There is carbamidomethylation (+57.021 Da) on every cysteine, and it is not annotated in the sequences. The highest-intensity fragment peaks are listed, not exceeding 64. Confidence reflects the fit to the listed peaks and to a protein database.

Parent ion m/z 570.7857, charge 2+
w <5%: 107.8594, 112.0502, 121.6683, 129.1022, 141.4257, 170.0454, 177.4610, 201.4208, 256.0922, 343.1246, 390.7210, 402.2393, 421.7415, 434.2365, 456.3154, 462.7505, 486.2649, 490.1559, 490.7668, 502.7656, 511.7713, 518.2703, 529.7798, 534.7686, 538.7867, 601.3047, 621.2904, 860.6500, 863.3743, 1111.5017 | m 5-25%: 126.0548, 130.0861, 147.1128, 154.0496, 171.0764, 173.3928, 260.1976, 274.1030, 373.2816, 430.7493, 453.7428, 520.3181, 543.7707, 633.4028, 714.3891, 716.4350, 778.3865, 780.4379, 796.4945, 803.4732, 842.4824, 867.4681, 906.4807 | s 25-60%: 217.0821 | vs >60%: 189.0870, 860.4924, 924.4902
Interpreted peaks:
ion	m/z
y1-H2O	129.1022
y1-NH3	130.0861
y1	147.1128
a2	189.0870
b2	217.0821
b3-H2O	256.0922
y2	260.1976
b3	274.1030
b4-H2O	343.1246
y3	373.2816
y6^2	390.7210
y7-CH4SO^2	402.2393
y8-CH4SO^2	430.7493
y7^2	434.2365
y8-H2O^2	453.7428
y4-CH4SO	456.3154
y8^2	462.7505
b5-H2O	490.1559
y9-H2O^2	518.2703
y4	520.3181
precursor-CH4SO^2	538.7867
y5	633.4028
y6-CH4SO	716.4350
y6	780.4379
y7-CH4SO	803.4732
y8-CH4SO	860.4924
b8-H2O	863.3743
y7	867.4681
y8-H2O	906.4807
y8	924.4902
Rank 1: SEGSM[Oxidation]LM[Oxidation]LLK
Posterior probability: 99%
Mods: oxidation on M5 and oxidation on M7; Calculated monoisotopic mass: 1139.5566 Da; Error: +0.2 ppm; Explained intensity: 78%; Cleavages seen: 8 of 9; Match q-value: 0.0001; Observed mass: 1139.557 Da

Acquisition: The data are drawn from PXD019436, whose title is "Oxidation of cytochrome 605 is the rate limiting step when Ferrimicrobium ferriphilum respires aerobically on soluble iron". Sample source (organism): Ferrimicrobium acidiphilum DSM 19497. The sample: run type: fraction series; strain: DSM 19497; material: cells; fraction: basic reverse phase fraction 12. Proteins were cut into peptides with trypsin. The peptide ions were fragmented by HCD; the mass spectrometer was Orbitrap Fusion.